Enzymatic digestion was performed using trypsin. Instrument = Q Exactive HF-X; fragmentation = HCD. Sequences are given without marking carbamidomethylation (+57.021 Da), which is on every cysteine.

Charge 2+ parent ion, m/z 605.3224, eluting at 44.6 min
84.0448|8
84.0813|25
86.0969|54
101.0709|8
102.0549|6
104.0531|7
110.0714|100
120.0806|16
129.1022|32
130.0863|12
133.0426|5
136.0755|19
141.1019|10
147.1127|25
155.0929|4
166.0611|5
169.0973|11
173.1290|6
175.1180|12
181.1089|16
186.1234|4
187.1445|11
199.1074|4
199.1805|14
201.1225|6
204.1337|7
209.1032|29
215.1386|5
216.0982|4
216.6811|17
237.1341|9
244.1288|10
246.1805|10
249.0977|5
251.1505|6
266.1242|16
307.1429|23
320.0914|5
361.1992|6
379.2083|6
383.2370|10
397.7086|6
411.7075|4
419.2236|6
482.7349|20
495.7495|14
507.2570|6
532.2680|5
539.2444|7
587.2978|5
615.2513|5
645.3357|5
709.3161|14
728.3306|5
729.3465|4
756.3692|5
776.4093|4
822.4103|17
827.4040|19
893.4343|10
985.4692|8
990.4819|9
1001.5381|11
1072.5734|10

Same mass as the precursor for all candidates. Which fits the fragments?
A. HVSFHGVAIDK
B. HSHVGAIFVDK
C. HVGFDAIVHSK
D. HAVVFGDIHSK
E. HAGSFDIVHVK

Result: E, HAGSFDIVHVK. b and y ions matched to peaks: 4 for A, 3 for B, 4 for C, 5 for D and 12 for E.

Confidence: confident
Fragment assignments:
* 147.1127 = y1
* 246.1805 = y2
* 383.2370 = y3
* 1001.5381 = y9
* 1072.5734 = y10
* 209.1032 = b2
* 266.1242 = b3
* 615.2513 = b6
* 728.3306 = b7
* 827.4040 = b8
* 482.7349 = b9²⁺
* 532.2680 = b10²⁺
* 129.1022 = y1-H2O
* 130.0863 = y1-NH3
* 181.1089 = a2
* 216.0982 = int(AGS)
* 237.1341 = int(VH)
* 84.0813 = immonium K-NH3
* 86.0969 = immonium L/I
* 110.0714 = immonium H
* 120.0806 = immonium F